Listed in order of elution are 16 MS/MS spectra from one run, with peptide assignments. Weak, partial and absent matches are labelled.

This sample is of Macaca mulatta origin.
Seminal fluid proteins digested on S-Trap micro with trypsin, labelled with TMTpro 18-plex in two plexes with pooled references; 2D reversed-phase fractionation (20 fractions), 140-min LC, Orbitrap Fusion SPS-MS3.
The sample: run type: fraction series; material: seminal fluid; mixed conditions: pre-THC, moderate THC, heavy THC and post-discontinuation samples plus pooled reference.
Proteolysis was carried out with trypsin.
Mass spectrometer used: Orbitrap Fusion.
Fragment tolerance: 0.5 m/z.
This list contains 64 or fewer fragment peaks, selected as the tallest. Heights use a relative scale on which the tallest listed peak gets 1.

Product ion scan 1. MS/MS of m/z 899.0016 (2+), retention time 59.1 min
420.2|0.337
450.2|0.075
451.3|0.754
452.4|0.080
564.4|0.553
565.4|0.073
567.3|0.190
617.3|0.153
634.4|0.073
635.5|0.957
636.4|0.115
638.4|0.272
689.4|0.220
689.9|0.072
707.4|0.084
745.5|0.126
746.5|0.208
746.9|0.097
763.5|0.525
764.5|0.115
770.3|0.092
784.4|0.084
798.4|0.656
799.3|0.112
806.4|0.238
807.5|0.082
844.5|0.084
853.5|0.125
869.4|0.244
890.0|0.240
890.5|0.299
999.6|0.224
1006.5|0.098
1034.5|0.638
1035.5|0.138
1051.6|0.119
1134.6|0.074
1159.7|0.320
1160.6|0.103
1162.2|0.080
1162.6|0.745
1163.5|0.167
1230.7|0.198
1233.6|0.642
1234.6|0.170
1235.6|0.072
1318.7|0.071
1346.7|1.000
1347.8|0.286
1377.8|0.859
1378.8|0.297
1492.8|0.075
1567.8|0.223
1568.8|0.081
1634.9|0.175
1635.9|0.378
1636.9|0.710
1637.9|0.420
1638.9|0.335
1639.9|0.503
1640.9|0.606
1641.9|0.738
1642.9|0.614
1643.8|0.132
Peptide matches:
1. [TMTpro]-DFAC[Carbamidomethyl]VHQALK[TMTpro] - 99%
Intensity explained: 65%; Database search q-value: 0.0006; Measured neutral mass: 1795.989 Da
Assignments: b1 (420.2) | y1 (451.3) | y1 13C (452.4) | y2 (564.4) | y2 13C (565.4) | b2 (567.3) | b8^2 or y3-18 (617.3) | y3 (635.5) | y3 13C (636.4) | b3 (638.4) | y9^2 (689.4) | y4-18 (745.5) | y4-17 (746.5) | y4 (763.5) | y4 13C (764.5) | a4 (770.3) | b4 (798.4) | b4 13C (799.3) | a5 (869.4) | precursor-18^2 (890.0) | y6 (999.6) | a6 (1006.5) | b6 (1034.5) | b6 13C (1035.5) | a7 (1134.6) | y7 (1159.7) | y7 13C (1160.6) | b7 (1162.6) | b7 13C (1163.5) | y8 (1230.7) | b8 (1233.6) | b8 13C (1234.6) | a9 (1318.7) | b9 (1346.7) | b9 13C (1347.8) | y9 (1377.8) | y9 13C (1378.8)

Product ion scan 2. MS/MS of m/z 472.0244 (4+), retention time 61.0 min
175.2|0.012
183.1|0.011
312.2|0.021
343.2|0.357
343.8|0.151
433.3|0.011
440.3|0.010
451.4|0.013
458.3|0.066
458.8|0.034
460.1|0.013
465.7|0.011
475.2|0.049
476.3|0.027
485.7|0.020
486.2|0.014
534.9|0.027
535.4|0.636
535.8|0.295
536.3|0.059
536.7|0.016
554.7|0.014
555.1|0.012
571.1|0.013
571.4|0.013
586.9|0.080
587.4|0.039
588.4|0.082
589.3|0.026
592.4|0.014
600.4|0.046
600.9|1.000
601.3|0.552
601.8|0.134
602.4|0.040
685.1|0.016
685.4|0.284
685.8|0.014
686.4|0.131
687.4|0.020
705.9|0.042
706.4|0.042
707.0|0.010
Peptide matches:
1. [TMTpro]-RVIIEPGMPLYHR - 99%
Intensity explained: 56%; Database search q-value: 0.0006; Measured neutral mass: 1884.068 Da
Assignments: y2 (312.2) | y5^2 (343.2) | y3 (475.2) | b7^2 (535.4) | y4 (588.4) | y4 13C (589.3) | b8^2 (600.9) | y5 (685.4) | b10^2 (705.9)

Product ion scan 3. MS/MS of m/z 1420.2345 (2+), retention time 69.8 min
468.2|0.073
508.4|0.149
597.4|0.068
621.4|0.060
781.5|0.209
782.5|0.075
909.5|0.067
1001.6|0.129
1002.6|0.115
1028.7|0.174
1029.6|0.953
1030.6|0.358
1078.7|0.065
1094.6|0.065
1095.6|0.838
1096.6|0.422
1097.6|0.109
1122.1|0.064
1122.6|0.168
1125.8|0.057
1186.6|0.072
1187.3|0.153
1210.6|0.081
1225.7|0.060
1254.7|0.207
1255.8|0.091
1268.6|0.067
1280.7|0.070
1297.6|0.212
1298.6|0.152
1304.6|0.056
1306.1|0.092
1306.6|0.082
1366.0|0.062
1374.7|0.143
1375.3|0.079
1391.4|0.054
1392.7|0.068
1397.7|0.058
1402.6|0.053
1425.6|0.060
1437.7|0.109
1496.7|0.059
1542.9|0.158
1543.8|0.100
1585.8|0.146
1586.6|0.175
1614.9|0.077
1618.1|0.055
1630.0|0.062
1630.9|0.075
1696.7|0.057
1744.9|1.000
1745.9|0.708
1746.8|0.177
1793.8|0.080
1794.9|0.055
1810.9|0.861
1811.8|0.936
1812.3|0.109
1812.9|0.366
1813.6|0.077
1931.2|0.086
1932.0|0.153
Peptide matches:
1. [TMTpro]-YEK[TMTpro]PQC[Carbamidomethyl]QSDWQC[Carbamidomethyl]LGK[TMTpro] - 99%
Intensity explained: 73%; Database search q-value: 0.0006; Measured neutral mass: 2838.454 Da
Assignments: b1 (468.2) | y2 (508.4) | b2 (597.4) | y3 (621.4) | y4 (781.5) | y4 13C (782.5) | y5 (909.5) | a3 (1001.6) | b3 (1029.6) | b3 13C (1030.6) | y6-17 (1078.7) | y6 (1095.6) | y6 13C (1096.6) | y13^2 (1122.1) | y7 (1210.6) | b5 (1254.7) | b5 13C (1255.8) | y8-17 (1280.7) | y8 (1297.6) | y8 13C (1298.6) | b6-17 (1397.7) | y9 (1425.6) | b7 (1542.9) | b7 13C (1543.8) | y10 (1585.8) | b8 (1630.0) | b8 13C (1630.9) | y11-17 (1696.7) | b9 (1744.9) | b9 13C (1745.9) | y12-17 (1793.8) | y12-17 13C (1794.9) | y12 (1810.9) | y12 13C (1811.8)

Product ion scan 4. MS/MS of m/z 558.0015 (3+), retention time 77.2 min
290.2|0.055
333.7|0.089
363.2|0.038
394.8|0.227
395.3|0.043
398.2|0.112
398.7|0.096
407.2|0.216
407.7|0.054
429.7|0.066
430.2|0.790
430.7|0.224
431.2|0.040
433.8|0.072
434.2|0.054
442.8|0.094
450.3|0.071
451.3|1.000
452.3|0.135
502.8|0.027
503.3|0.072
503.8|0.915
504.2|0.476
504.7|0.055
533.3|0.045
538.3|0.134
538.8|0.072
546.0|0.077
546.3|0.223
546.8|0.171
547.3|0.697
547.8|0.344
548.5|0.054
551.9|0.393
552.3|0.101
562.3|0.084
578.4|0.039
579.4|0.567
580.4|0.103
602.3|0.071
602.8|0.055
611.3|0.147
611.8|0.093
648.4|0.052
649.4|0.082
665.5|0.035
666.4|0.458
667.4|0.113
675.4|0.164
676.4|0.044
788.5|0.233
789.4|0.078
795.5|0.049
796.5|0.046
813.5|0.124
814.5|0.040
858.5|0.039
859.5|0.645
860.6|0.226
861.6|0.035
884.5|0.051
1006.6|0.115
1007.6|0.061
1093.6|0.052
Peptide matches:
1. [TMTpro]-EQILAFSQK[TMTpro] - 99%
Intensity explained: 74%; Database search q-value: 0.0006; Measured neutral mass: 1670.983 Da
Assignments: y2^2 (290.2) | y3^2 (333.7) | b4^2 (394.8) | y4-18^2 (398.2) | y4^2 (407.2) | b5^2 (430.2) | y5-18^2 (433.8) | y5^2 (442.8) | y1 (451.3) | y1 13C (452.3) | b6^2 (503.8) | b7-18^2 (538.3) | b7^2 (547.3) | precursor-18^3 (551.9) | b2 (562.3) | y2 (579.4) | y2 13C (580.4) | b8^2 (611.8) | y3-18 (648.4) | y3-17 (649.4) | y3 (666.4) | y3 13C (667.4) | b3 (675.4) | b3 13C (676.4) | b4 (788.5) | b4 13C (789.4) | y4-18 (795.5) | y4 (813.5) | y4 13C (814.5) | b5 (859.5) | b5 13C (860.6) | y5 (884.5) | b6 (1006.6) | b6 13C (1007.6) | b7 (1093.6)

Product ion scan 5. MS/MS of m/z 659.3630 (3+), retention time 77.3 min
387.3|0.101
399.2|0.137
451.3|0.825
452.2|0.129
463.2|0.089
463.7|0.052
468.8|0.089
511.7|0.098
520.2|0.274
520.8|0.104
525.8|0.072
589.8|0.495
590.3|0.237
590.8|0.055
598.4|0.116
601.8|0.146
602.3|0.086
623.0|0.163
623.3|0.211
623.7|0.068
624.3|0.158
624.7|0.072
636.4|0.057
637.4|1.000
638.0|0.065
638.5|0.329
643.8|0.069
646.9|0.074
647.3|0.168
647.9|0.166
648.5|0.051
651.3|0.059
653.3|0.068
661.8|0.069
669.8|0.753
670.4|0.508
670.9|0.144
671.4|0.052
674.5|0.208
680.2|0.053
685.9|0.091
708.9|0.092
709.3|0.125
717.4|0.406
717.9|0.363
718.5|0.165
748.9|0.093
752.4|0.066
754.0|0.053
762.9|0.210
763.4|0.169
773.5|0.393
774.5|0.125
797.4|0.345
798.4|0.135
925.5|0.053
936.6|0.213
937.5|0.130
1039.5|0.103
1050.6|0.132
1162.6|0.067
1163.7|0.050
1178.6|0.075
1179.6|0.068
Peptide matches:
1. [TMTpro]-AGLQVYNQC[Carbamidomethyl]WK[TMTpro] isolated at M+1 - 90%
2. [TMTpro]-FVVM[Oxidation]EINNEEK[TMTpro] - 5%
Intensity explained: 56%; Measured neutral mass: 1975.067 Da (M+1 peak)
Assignments, taking the likeliest candidate: b5^2 (387.3) | y3^2 (399.2) | y1 (451.3) | y1 13C (452.2) | y4^2 (463.2) | b6^2 (468.8) | y5^2 (520.2) | b7^2 (525.8) | b8^2 (589.8) | y6^2 (601.8) | y2 (637.4) | y7^2 (651.3) | b9^2 (669.8) | b4 (674.5) | b10-18^2 (754.0) | b10^2 (762.9) | b5 (773.5) | b5 13C (774.5) | y3 (797.4) | y3 13C (798.4) | y4 (925.5) | b6 (936.6) | b6 13C (937.5) | y5 (1039.5) | b7 (1050.6) | b8 (1178.6) | b8 13C (1179.6)

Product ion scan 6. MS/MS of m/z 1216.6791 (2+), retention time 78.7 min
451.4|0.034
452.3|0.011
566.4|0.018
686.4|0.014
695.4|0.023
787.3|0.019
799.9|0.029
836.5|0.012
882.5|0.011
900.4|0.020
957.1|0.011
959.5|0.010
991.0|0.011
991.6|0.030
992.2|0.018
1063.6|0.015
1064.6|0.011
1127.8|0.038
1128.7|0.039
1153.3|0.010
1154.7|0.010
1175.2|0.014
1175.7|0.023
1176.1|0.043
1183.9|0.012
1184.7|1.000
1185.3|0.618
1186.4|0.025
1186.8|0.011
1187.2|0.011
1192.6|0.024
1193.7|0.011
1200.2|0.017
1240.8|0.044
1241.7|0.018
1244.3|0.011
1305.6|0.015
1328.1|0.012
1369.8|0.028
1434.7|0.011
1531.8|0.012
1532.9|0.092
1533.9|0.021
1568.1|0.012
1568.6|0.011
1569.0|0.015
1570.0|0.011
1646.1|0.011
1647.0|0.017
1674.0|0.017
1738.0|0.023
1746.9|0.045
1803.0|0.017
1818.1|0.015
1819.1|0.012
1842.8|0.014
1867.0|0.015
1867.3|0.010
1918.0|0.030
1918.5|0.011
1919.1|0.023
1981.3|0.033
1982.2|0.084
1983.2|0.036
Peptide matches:
1. [TMTpro]-M[Oxidation]YATIYELK[TMTpro]EDK[TMTpro] - 99%
Intensity explained: 22%; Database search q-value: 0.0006; Measured neutral mass: 2431.344 Da
Assignments: y1 (451.4) | y2 (566.4) | y3 (695.4) | b5 (900.4) | b6 (1063.6) | b6 13C (1064.6) | y4 (1127.8) | b7-17 (1175.7) | b7 (1192.6) | b7 13C (1193.7) | y5 (1240.8) | y5 13C (1241.7) | b8 (1305.6) | y6 (1369.8) | y7 (1532.9) | y7 13C (1533.9) | b9 (1738.0) | y9 (1746.9) | y11 (1981.3) | b11 (1982.2) | b11 13C (1983.2)

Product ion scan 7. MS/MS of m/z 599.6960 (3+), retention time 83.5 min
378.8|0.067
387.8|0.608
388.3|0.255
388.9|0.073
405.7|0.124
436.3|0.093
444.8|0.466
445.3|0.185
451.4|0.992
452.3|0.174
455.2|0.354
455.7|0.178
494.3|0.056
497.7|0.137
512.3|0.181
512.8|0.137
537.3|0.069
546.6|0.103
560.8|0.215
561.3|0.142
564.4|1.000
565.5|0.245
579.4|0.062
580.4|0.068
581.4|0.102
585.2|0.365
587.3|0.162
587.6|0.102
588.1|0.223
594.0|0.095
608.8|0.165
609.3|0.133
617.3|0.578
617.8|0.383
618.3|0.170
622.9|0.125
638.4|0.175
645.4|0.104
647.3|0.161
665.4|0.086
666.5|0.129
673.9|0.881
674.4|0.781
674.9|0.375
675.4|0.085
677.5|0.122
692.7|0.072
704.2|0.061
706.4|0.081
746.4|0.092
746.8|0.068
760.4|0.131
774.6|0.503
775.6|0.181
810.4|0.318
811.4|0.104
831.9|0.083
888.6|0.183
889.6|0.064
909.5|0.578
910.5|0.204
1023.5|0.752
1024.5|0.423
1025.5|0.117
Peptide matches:
1. [TMTpro]-DINYVNPIIK[TMTpro] - 99%
Intensity explained: 61%; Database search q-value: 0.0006; Measured neutral mass: 1796.066 Da
Assignments: y4^2 (387.8) | y5^2 (444.8) | y1 (451.4) | y1 13C (452.3) | b5^2 (455.2) | y6^2 (494.3) | b6^2 (512.3) | b7^2 (560.8) | y2 (564.4) | y2 13C (565.5) | precursor-18^3 (594.0) | b8^2 (617.3) | b3 (647.3) | b9^2 (673.9) | y3 (677.5) | y4 (774.6) | y4 13C (775.6) | b4 (810.4) | b4 13C (811.4) | y5 (888.6) | y5 13C (889.6) | b5 (909.5) | b5 13C (910.5) | b6 (1023.5) | b6 13C (1024.5)

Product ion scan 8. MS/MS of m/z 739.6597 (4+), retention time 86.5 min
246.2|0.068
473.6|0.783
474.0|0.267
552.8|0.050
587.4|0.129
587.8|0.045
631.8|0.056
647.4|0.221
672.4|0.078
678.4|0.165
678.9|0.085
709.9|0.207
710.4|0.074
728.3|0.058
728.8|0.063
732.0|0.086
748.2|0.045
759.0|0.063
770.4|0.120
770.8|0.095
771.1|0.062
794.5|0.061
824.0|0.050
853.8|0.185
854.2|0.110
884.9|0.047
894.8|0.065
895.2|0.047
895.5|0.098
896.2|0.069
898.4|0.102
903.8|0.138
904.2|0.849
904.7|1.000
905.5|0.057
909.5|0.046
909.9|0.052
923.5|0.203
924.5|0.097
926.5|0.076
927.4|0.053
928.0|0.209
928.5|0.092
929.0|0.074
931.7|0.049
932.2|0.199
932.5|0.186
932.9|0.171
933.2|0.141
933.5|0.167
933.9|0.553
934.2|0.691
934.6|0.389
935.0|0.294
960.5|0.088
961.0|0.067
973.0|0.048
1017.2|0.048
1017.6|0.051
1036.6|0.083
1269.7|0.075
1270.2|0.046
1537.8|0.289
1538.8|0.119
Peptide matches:
1. [TMTpro]-LNDFELLC[Carbamidomethyl]LDGTRK[TMTpro]PVTEAR - 99%
Intensity explained: 37%; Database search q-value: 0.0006; Measured neutral mass: 2954.610 Da
Assignments: y2 (246.2) | y10^3 (473.6) | y7^2 (552.8) | b3 (647.4) | y6 (672.4) | y10^2 (709.9) | y17^3 (770.4) | b4 (794.5) | y12^2 (824.0) | y13-18^2 (895.2) | y13^2 (904.2) | b5 (923.5) | b5 13C (924.5) | b13^2 (926.5) | b19^3 (928.0) | y14^2 (960.5) | y15^2 (1017.2) | b6 (1036.6) | y19^2 (1269.7) | b10 (1537.8) | b10 13C (1538.8)

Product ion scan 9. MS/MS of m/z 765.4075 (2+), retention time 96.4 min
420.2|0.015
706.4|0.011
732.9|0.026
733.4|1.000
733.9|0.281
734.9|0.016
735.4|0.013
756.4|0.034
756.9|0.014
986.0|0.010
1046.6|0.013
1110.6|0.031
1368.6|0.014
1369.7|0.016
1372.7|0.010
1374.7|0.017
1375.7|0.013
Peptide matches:
1. [TMTpro]-DAM[Oxidation]WIGFLTR - 60%
2. anything else - 40%
Measured neutral mass: 1528.800 Da
Assignments: b1 (420.2) | precursor-18^2 (756.4) | y9 (1110.6)

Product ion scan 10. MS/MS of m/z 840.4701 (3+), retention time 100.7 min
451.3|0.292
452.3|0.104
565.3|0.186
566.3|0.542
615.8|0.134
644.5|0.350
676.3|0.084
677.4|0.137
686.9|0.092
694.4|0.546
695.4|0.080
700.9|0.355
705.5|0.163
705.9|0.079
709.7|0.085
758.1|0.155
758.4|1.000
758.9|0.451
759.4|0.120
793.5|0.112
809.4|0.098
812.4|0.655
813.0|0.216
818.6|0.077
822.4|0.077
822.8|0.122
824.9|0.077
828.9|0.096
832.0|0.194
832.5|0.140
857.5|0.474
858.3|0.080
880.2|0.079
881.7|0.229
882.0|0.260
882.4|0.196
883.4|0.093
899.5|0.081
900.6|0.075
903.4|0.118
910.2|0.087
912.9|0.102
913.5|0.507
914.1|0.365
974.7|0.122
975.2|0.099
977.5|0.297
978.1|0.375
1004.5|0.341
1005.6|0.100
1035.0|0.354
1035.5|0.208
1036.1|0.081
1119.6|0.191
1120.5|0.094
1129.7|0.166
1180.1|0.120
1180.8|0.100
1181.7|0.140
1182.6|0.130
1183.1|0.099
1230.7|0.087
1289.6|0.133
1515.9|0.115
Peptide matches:
1. [TMTpro]-VRDVELLTGLDFYQDK[TMTpro] - 99%
Intensity explained: 55%; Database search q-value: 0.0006; Measured neutral mass: 2518.388 Da
Assignments: y1 (451.3) | b7^2 (565.3) | y2 (566.3) | b8^2 (615.8) | b9^2 (644.5) | y3-17 (677.4) | y9-18^2 (686.9) | y3 (694.4) | y3 13C (695.4) | b10^2 (700.9) | b11^2 (758.4) | y11^2 (809.4) | b12^2 (832.0) | y4 (857.5) | y4 13C (858.3) | b5 (903.4) | b13^2 (913.5) | b14^2 (977.5) | y5 (1004.5) | y5 13C (1005.6) | b15^2 (1035.0) | y6 (1119.6) | y6 13C (1120.5) | b7 (1129.7) | b8 (1230.7) | y8 (1289.6) | b11 (1515.9)

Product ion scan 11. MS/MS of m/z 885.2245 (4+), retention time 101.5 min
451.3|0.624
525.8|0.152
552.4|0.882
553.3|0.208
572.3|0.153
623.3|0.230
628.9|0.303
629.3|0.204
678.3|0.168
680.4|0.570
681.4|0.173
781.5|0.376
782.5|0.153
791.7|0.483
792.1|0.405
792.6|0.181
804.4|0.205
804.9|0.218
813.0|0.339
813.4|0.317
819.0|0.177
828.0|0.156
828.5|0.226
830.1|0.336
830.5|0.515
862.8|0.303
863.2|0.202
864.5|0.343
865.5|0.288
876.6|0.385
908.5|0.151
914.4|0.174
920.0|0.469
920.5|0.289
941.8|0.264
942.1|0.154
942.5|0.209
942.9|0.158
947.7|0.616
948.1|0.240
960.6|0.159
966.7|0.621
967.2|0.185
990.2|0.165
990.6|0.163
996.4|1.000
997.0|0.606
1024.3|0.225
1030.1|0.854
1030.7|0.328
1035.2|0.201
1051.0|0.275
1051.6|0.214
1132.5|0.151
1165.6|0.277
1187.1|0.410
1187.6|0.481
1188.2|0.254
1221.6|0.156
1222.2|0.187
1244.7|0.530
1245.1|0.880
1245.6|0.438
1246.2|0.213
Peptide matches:
1. [TMTpro]-SPDEVLESIYGLM[Oxidation]EGK[TMTpro]DPATTGATK[TMTpro] - 90%
Intensity explained: 26%; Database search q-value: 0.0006; Organism: Macaca mulatta; Measured neutral mass: 3536.869 Da
Assignments: y1 (451.3) | y8^2 (525.8) | y2 (552.4) | y2 13C (553.3) | y3 (623.3) | y4 (680.4) | y4 13C (681.4) | y5 (781.5) | y5 13C (782.5) | b12^2 (804.9) | y11^2 (828.0) | b14^2 (942.5) | y16^2 (1132.5) | y9 (1165.6) | b16^2 (1187.6) | b17^2 (1244.7)

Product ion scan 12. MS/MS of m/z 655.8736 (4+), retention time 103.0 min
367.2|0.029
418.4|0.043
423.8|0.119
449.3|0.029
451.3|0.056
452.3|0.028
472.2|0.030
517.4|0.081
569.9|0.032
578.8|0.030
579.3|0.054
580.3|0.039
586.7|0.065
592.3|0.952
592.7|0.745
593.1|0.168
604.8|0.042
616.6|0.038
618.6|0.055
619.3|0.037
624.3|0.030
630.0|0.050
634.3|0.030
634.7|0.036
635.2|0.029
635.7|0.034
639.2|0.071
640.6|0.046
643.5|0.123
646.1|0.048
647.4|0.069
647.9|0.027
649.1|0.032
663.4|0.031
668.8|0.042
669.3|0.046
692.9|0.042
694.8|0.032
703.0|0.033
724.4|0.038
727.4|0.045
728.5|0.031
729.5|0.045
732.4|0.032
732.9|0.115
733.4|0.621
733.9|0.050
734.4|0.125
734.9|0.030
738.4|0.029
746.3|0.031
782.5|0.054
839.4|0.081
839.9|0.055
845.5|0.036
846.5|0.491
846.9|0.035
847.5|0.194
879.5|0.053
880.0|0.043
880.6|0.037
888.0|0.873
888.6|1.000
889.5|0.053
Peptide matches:
1. [TMTpro]-LVTDLPNVQQEIVNIHNTLR - 99%
Intensity explained: 44%; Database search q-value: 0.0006; Organism: Macaca mulatta; Measured neutral mass: 2619.465 Da
Assignments: b1 (418.4) | b5^2 (423.8) | b2 (517.4) | y15^3 (592.3) | y12^2 (732.9) | b4 (733.4) | y14^2 (839.4) | b5 (846.5) | y15^2 (888.0)

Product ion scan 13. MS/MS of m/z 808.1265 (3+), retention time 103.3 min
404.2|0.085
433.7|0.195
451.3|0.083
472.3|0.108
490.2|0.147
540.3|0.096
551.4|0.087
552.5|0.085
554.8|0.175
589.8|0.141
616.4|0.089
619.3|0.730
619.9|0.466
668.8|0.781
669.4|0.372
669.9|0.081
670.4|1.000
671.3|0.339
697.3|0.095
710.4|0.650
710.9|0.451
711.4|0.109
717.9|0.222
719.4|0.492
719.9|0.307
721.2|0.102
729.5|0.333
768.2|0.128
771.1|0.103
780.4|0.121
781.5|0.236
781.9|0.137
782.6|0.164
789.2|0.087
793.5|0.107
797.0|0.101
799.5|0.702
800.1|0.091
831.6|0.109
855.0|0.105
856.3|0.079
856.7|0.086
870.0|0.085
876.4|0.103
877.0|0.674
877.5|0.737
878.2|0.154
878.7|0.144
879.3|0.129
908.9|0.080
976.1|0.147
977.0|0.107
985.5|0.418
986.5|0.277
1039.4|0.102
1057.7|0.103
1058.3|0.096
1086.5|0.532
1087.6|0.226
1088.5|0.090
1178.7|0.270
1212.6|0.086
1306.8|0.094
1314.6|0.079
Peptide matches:
1. [TMTpro]-LVVLHLEEVTWEPTPSLR - 99%
Intensity explained: 55%; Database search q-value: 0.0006; Organism: Macaca mulatta; Measured neutral mass: 2421.358 Da
Assignments: b5^2 (433.7) | y4 (472.3) | b6^2 (490.2) | b7^2 (554.8) | b3 (616.4) | b8^2 (619.3) | b9^2 (668.8) | y6 (670.4) | y6 13C (671.3) | b10-18^2 (710.4) | b10^2 (719.4) | b4 (729.5) | y7 (799.5) | b12^2 (877.5) | b14^2 (976.1) | y8 (985.5) | y8 13C (986.5) | y9 (1086.5) | y9 13C (1087.6) | y11 (1314.6)

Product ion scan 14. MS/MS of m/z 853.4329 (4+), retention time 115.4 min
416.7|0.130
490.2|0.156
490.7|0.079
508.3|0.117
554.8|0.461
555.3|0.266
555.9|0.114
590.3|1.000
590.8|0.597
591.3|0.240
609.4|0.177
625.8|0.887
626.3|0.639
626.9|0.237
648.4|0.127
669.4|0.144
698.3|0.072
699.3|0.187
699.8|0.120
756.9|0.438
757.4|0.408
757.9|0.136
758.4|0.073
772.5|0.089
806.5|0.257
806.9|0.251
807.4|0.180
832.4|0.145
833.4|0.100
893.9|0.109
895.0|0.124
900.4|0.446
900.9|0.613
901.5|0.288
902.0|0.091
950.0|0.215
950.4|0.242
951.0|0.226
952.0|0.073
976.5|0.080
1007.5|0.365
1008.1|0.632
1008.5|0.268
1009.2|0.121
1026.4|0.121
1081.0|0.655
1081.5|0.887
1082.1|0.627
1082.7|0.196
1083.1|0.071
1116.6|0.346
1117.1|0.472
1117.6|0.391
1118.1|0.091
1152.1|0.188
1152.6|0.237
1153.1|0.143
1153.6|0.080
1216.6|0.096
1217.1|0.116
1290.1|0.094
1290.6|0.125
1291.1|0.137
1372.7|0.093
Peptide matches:
1. [TMTpro]-HNLYFEAAFDVPLNVDHITFDTPFAGR - 90%
Intensity explained: 41%; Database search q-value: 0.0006; Measured neutral mass: 3409.702 Da
Assignments: b4^2 (416.7) | b5^2 (490.2) | b6^2 (554.8) | b7^2 (590.3) | b8^2 (625.8) | y6 (648.4) | b3 (669.4) | b9^2 (699.3) | b10^2 (756.9) | b11^2 (806.5) | b4 (832.4) | b4 13C (833.4) | y16^2 (900.9) | y17^2 (950.4) | y18^2 (1007.5) | y19^2 (1081.5) | y20^2 (1116.6) | y21^2 (1152.1) | y22^2 (1217.1) | y23^2 (1290.6)

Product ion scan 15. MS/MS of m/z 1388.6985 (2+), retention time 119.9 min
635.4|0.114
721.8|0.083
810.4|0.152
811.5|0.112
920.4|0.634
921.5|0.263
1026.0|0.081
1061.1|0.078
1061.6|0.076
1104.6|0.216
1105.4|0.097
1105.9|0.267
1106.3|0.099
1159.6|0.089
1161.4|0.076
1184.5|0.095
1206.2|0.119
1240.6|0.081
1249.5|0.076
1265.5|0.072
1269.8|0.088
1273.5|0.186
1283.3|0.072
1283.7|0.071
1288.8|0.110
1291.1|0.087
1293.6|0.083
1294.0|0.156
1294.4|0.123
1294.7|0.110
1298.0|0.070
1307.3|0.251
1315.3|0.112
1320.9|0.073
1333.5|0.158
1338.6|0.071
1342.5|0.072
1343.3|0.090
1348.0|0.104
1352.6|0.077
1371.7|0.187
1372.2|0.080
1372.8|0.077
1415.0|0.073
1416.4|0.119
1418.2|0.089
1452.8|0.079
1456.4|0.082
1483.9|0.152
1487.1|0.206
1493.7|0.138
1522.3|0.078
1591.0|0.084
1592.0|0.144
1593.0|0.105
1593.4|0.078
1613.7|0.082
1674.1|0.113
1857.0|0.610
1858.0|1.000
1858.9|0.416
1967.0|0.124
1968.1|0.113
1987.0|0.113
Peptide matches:
1. [TMTpro]-GIC[Carbamidomethyl]VADPFEVTVMQDFFIDLR - 90%
Intensity explained: 28%; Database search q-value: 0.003; Measured neutral mass: 2775.382 Da
Assignments: b3 (635.4) | y6 (810.4) | b6 (920.4) | b6 13C (921.5) | y9 (1184.5) | y10 (1283.7) | b9 (1294.0) | y12 (1483.9) | b11 (1493.7) | y15 (1857.0) | b15 (1967.0) | b15 13C (1968.1)

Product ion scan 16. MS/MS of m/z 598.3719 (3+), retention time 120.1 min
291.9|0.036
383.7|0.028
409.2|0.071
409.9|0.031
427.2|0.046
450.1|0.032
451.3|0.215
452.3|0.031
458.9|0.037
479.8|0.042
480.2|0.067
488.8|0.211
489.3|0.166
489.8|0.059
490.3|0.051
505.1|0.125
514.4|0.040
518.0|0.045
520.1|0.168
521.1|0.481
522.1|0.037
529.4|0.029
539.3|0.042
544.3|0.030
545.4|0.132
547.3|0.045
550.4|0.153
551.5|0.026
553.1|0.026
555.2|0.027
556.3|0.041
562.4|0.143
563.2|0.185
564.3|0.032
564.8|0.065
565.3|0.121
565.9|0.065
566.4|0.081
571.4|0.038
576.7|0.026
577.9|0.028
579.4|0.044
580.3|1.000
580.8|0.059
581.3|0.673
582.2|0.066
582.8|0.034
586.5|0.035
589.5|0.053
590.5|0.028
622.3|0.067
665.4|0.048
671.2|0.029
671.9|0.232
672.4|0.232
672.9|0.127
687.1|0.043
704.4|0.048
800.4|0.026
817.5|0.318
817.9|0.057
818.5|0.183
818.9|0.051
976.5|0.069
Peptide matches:
1. [TMTpro]-NTLAIPLTDVK[TMTpro] - 99%
Intensity explained: 26%; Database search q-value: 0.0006; Measured neutral mass: 1792.094 Da
Assignments: b5^2 (409.2) | y1 (451.3) | y1 13C (452.3) | y6^2 (488.8) | y7^2 (545.4) | y2 (550.4) | y2 13C (551.5) | b8^2 (565.3) | y8^2 (580.8) | b9^2 (622.3) | y3 (665.4) | b10^2 (671.9) | b4 (704.4) | b5 (817.5) | y6 (976.5)